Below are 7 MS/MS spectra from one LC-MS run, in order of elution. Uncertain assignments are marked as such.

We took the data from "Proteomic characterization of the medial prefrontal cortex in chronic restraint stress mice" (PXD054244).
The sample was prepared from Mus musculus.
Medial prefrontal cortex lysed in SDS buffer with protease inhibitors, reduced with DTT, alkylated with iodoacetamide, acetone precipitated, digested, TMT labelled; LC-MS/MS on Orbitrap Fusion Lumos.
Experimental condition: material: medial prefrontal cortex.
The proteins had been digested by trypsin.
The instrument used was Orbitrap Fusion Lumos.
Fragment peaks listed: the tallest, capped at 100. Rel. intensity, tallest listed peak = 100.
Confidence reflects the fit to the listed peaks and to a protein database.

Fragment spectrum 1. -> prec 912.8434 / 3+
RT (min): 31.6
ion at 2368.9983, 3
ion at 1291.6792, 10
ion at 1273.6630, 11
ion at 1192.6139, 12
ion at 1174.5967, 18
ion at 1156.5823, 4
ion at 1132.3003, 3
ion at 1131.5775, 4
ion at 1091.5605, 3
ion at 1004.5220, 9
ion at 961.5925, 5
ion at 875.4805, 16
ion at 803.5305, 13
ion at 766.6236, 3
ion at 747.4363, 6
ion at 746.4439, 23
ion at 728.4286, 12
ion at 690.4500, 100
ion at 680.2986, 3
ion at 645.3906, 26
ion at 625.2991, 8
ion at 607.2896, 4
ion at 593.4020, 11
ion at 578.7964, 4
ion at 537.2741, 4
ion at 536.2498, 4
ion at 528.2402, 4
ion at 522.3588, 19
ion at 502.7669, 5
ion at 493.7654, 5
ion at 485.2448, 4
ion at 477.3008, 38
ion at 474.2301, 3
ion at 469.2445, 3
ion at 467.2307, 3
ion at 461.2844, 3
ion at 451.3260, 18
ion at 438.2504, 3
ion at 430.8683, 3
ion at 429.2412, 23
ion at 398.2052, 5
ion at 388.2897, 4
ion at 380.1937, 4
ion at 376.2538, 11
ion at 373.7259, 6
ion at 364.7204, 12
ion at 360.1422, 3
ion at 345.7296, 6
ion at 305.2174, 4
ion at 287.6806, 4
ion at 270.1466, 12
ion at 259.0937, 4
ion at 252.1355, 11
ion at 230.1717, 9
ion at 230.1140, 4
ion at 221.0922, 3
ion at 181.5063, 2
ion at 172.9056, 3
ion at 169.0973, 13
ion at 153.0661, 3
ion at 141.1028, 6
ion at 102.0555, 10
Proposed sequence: (+304.21)-ATPATEESTVPATQSSALPAAK(+304.21)
P(correct): 0.99
Lower-ranked matches: -
Modifications: a TMTpro tag on the N-terminus and a TMTpro tag on K22
Stretches of unproven order: P3-A4, P11-S15, S16-A17
Marked peaks: [(102.06, "E immonium"), (141.10, "PA-CO internal"), (169.10, "PA internal"), (230.11, "TQ internal"), (252.14, "TPA-H2O internal"), (259.09, "EE internal"), (270.15, "TPA internal"), (305.22, "whole tag"), (345.73, "y4^2+"), (360.14, "TEE internal"), (376.25, "b1"), (398.21, "PATQ internal"), (451.33, "y1"), (477.30, "b2"), (522.36, "y2"), (593.40, "y3"), (645.39, "b4"), (690.45, "y4"), (728.43, "b5-H2O"), (746.44, "b5"), (803.53, "y5"), (875.48, "b6"), (961.59, "y7"), (1004.52, "b7"), (1091.56, "b8"), (1174.60, "b9-H2O"), (1192.61, "b9"), (1273.66, "b10-H2O"), (1291.68, "b10")]

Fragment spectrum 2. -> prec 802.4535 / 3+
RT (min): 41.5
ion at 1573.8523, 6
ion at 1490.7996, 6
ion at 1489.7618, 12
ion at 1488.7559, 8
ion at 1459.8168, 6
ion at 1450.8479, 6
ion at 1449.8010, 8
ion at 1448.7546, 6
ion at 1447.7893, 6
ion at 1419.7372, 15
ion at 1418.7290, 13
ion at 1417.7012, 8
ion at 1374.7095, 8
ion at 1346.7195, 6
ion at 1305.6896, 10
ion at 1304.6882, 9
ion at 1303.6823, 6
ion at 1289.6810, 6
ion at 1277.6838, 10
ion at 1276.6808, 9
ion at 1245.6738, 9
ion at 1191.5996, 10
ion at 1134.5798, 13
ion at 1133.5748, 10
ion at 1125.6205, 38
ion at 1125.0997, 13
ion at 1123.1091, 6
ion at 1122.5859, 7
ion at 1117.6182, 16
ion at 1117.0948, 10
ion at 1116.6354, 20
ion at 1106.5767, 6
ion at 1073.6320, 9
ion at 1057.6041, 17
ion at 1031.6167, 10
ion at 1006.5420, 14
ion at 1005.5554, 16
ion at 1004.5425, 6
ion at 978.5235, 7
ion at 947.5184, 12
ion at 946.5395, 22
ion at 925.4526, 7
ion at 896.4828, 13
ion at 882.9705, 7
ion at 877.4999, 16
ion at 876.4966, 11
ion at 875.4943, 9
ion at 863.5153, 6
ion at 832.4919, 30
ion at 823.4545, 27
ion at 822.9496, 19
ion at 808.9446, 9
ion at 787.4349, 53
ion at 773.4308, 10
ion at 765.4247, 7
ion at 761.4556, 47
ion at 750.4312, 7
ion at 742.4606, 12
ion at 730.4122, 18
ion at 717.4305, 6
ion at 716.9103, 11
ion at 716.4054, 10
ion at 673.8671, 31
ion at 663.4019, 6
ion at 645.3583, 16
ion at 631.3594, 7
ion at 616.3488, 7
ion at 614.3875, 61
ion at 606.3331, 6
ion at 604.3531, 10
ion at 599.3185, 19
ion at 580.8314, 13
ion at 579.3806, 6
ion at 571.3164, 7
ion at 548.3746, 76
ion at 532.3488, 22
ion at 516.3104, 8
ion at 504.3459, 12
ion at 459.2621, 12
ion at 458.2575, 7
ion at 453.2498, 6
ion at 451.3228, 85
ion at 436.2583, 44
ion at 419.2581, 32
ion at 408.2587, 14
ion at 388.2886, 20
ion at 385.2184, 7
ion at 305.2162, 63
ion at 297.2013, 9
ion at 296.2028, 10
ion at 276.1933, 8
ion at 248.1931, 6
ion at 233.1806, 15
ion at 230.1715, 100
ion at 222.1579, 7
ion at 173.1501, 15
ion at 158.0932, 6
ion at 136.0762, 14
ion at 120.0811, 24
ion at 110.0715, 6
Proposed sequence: (+304.21)-MYK(+304.21)EEGLNAFYK(+304.21)
P(correct): 0.99
Lower-ranked matches: -
Modifications: a TMTpro tag on the N-terminus, a TMTpro tag on K3 and a TMTpro tag on K12
Stretches of unproven order: none
Marked peaks: [(120.08, "F immonium"), (136.08, "Y immonium"), (305.22, "whole tag"), (408.26, "a1"), (436.26, "b1"), (451.32, "y1"), (516.31, "b3^2+"), (571.32, "a2"), (580.83, "b4^2+"), (599.32, "b2"), (614.39, "y2"), (645.36, "b5^2+"), (673.87, "b6^2+"), (730.41, "b7^2+"), (761.46, "y3"), (787.43, "b8^2+"), (822.95, "b9^2+"), (823.45, "b9^2+ isotope"), (832.49, "y4"), (896.48, "b10^2+"), (946.54, "y5"), (1031.62, "b3"), (1116.64, "y7"), (1245.67, "y8"), (1289.68, "b5"), (1346.72, "b6"), (1374.71, "y9"), (1459.82, "b7"), (1573.85, "b8")]

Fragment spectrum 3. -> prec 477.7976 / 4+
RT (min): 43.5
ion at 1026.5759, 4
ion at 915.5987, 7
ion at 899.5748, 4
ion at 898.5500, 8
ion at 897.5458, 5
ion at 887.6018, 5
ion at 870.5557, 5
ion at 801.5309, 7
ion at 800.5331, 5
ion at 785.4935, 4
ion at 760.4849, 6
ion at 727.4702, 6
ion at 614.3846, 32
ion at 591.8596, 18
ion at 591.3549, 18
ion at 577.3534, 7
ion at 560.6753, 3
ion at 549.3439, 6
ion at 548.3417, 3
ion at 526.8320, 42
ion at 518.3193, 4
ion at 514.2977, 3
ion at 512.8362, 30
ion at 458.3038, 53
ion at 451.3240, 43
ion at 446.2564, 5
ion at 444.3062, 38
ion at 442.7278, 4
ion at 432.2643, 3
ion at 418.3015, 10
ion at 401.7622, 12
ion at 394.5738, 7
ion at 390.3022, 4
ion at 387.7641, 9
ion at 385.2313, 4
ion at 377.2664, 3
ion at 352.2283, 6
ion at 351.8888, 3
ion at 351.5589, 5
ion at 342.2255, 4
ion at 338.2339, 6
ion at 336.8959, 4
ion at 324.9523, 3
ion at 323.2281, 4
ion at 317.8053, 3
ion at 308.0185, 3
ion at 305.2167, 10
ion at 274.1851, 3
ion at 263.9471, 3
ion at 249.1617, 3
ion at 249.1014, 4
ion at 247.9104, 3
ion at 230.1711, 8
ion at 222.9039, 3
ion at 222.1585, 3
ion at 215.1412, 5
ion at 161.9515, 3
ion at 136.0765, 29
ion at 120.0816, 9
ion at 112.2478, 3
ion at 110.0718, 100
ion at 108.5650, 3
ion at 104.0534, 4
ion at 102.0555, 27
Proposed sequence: (+304.21)-LREVLHELYK(+304.21)
P(correct): 0.99
Lower-ranked matches: -
Modifications: a TMTpro tag on the N-terminus and a TMTpro tag on K10
Stretches of unproven order: R2-E3
Marked peaks: [(102.06, "E immonium"), (110.07, "H immonium"), (136.08, "Y immonium"), (305.22, "whole tag"), (351.56, "b6^3+"), (352.23, "b3^2+"), (390.30, "a1"), (394.57, "b7^3+"), (401.76, "b4^2+"), (418.30, "b1"), (432.26, "b8^3+"), (451.32, "y1"), (458.30, "b5^2+"), (518.32, "b6-NH3^2+"), (526.83, "b6^2+"), (591.35, "b7^2+"), (591.86, "b7^2+ isotope"), (614.38, "y2"), (727.47, "y3"), (785.49, "b4-NH3"), (887.60, "a5"), (915.60, "b5")]

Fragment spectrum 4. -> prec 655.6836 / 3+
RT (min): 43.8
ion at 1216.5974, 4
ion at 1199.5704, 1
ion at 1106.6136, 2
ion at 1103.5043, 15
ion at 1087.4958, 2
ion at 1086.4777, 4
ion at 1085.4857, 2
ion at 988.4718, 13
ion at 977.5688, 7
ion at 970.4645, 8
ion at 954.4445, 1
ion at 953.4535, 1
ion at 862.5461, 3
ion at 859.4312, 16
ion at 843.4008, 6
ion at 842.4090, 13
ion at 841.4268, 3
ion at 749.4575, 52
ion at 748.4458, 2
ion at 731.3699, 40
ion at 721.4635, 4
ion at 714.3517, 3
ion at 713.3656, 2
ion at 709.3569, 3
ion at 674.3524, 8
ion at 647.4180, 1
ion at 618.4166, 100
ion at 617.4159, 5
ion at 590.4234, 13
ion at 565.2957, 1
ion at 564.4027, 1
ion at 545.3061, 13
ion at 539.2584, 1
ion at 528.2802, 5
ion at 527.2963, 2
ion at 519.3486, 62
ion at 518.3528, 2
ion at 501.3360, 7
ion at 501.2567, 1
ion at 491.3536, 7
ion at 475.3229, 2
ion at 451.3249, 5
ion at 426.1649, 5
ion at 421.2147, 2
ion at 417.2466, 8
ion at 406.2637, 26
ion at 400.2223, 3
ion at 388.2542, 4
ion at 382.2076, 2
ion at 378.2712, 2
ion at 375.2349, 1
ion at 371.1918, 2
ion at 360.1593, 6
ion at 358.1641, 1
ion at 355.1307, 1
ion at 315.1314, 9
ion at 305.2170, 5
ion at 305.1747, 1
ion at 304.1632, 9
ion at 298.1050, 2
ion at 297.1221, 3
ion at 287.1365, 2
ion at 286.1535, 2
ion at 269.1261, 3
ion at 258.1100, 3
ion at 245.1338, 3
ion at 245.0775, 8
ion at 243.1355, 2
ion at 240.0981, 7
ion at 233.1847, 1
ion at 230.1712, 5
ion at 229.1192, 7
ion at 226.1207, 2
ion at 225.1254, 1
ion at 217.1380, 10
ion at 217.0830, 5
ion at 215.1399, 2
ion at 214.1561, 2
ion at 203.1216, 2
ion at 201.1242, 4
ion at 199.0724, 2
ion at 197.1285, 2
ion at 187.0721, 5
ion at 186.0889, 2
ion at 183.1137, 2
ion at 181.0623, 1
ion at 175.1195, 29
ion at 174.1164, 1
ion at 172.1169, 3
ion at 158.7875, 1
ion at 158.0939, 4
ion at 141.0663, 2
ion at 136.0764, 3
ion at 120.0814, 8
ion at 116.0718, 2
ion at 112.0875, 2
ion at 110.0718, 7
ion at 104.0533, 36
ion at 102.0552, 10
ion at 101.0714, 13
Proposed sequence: (+304.21)-TLVMLDEQGEQLER
P(correct): 0.99
Lower-ranked matches: -
Modifications: a TMTpro tag on the N-terminus
Stretches of unproven order: none
Marked peaks: [(101.07, "Q immonium"), (102.06, "E immonium"), (104.05, "M immonium"), (112.09, "R-NH3 immonium"), (158.09, "y1-NH3"), (175.12, "y1"), (186.09, "QG internal"), (187.07, "GE internal"), (201.12, "LD-CO internal"), (215.14, "LE-CO internal"), (217.08, "DE-CO internal"), (217.14, "ML-CO internal"), (225.13, "LE-H2O internal"), (229.12, "LD internal"), (240.10, "EQ-H2O internal"), (243.14, "LE internal"), (245.08, "DE internal"), (245.13, "ML internal"), (258.11, "EQ internal"), (286.15, "y2-H2O"), (287.14, "y2-NH3"), (297.12, "EQG-H2O internal"), (304.16, "y2"), (305.22, "whole tag"), (315.13, "EQG internal"), (358.16, "LDE internal"), (360.16, "MLD internal"), (371.19, "EQL internal"), (378.27, "a1"), (400.22, "y3-NH3"), (406.26, "b1"), (417.25, "y3"), (421.21, "y7-H2O^2+"), (491.35, "a2"), (501.34, "b2-H2O"), (519.35, "b2"), (527.30, "y4-H2O"), (528.28, "y4-NH3"), (545.31, "y4"), (590.42, "a3"), (618.42, "b3"), (674.35, "y5"), (713.37, "y6-H2O"), (721.46, "a4"), (731.37, "y6"), (749.46, "b4"), (841.43, "y7-H2O"), (842.41, "y7-NH3"), (859.43, "y7"), (862.55, "b5"), (970.46, "y8-H2O"), (977.57, "b6"), (988.47, "y8"), (1085.49, "y9-H2O"), (1086.48, "y9-NH3"), (1103.50, "y9"), (1106.61, "b7")]

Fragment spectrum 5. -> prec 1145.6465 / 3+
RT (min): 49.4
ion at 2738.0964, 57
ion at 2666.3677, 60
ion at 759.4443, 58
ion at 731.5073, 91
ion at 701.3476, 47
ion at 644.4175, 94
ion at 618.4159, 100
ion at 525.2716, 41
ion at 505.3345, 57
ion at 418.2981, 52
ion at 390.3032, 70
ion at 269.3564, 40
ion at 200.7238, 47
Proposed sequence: (+304.21)-ISILPQK(+304.21)PYNDIGIGQSQDDSIVGLR
P(correct): 0.60
Lower-ranked matches: -
Marked peaks: [(390.30, "a1"), (418.30, "b1"), (505.33, "b2"), (618.42, "b3"), (644.42, "y6"), (731.51, "b4"), (759.44, "y7")]

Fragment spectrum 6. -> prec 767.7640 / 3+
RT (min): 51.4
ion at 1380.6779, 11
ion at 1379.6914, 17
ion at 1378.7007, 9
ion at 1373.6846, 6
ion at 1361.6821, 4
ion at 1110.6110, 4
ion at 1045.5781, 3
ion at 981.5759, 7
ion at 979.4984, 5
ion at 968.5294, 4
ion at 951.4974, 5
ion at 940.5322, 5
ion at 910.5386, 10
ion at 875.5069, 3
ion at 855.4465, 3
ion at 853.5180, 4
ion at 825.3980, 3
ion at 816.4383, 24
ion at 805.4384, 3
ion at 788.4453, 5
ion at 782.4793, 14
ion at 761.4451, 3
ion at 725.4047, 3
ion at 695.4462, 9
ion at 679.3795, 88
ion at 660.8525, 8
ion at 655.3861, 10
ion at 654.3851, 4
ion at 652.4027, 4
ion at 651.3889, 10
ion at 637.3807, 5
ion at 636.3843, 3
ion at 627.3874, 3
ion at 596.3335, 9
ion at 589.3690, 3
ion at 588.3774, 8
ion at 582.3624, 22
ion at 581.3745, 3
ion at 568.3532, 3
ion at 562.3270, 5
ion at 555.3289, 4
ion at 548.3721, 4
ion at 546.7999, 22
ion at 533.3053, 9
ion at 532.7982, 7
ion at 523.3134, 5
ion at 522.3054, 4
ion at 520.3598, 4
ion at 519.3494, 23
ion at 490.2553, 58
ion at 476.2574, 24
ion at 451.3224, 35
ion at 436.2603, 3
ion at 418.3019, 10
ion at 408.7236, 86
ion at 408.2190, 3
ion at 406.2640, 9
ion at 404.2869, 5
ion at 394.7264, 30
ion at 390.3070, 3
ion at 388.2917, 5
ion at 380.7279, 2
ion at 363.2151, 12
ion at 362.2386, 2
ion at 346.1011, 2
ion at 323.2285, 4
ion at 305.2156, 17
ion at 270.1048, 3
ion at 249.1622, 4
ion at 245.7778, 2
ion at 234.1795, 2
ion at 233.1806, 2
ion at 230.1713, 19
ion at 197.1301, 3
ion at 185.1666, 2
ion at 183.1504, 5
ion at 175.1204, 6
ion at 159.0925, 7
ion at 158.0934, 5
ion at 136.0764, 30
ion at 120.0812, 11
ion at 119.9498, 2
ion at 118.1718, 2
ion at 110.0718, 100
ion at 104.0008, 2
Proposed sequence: (+304.21)-TIC(+57.02)HYIVEAGASLMK(+304.21)
P(correct): 0.99
Lower-ranked matches: -
Modifications: a TMTpro tag on the N-terminus, carbamidomethylation on C3 and a TMTpro tag on K15
Stretches of unproven order: none
Marked peaks: [(110.07, "H immonium"), (136.08, "Y immonium"), (305.22, "whole tag"), (406.26, "b1"), (408.72, "b4^2+"), (451.32, "y1"), (490.26, "b5^2+"), (519.35, "b2"), (546.80, "b6^2+"), (582.36, "y2"), (596.33, "b7^2+"), (651.39, "a3"), (660.85, "b8^2+"), (679.38, "b3"), (695.45, "y3"), (782.48, "y4"), (788.45, "a4"), (816.44, "b4"), (853.52, "y5"), (910.54, "y6"), (979.50, "b5"), (981.58, "y7"), (1110.61, "y8")]

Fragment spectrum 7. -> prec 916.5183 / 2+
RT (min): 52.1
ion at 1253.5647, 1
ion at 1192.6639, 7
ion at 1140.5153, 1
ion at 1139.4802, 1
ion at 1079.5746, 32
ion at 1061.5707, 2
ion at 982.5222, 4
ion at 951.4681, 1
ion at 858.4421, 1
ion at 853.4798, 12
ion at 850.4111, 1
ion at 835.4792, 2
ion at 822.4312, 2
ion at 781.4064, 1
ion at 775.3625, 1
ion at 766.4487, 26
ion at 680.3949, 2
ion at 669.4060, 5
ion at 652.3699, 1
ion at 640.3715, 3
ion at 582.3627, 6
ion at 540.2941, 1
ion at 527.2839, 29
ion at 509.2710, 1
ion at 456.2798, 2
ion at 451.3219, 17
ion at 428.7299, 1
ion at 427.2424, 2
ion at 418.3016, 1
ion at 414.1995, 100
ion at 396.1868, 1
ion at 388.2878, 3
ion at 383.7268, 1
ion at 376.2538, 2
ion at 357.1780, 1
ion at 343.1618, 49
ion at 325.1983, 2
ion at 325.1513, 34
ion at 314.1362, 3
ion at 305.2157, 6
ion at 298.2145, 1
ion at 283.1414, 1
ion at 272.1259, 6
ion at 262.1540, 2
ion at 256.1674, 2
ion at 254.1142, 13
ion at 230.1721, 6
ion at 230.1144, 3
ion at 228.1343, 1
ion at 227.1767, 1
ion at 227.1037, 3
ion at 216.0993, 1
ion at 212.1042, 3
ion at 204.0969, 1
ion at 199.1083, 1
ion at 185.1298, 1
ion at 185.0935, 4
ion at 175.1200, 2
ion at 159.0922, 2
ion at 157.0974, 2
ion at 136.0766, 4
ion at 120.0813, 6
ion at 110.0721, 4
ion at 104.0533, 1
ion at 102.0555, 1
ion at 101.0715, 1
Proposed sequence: (+42.01)-AASAALILPESPSMK(+304.21)
P(correct): 0.99
Lower-ranked matches: -
Modifications: acetylation on the N-terminus and a TMTpro tag on K15
Stretches of unproven order: A1-A2, P12-S13
Marked peaks: [(102.06, "E immonium"), (104.05, "M immonium"), (157.10, "a2"), (185.09, "b2"), (185.13, "AL internal"), (199.11, "PE-CO internal"), (212.10, "ASA-H2O internal"), (227.10, "PE internal"), (227.18, "LI internal"), (230.11, "ASA internal"), (254.11, "b3-H2O"), (256.17, "AAL internal"), (272.13, "b3"), (298.21, "ALI internal"), (305.22, "whole tag"), (314.14, "PES internal"), (325.15, "b4-H2O"), (343.16, "b4"), (396.19, "b5-H2O"), (414.20, "b5"), (451.32, "y1"), (509.27, "b6-H2O"), (527.28, "b6"), (540.29, "y7^2+"), (582.36, "y2"), (640.37, "b7"), (652.37, "y3-NH3"), (766.45, "y4"), (835.48, "y5-H2O"), (853.48, "y5"), (982.52, "y6"), (1061.57, "y7-H2O"), (1079.57, "y7"), (1192.66, "y8")]